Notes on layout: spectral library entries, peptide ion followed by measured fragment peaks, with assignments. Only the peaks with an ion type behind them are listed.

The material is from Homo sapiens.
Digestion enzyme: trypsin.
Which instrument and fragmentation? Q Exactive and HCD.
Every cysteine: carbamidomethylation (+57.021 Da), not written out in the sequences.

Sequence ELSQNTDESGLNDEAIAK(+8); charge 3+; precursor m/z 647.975
101.071	21	immonium Q
102.055	68	a1
137.116	58	y1-H2O
155.127	54	y1
215.138	73	a2
225.122	31	b2-H2O
226.163	87	y2
243.133	21	b2
312.158	15	b3-H2O
316.112	29	internal DEA
329.180	12	internal LSQ
330.138	15	internal SQN
339.246	36	y3
359.118	26	internal NDE
410.286	31	y4
430.155	47	internal NDEA
440.215	12	b4-H2O
539.328	33	y5
654.352	36	y6
751.367	16	y7-NH3
768.395	100	y7
881.486	16	y8
938.501	33	y9
How sure: confident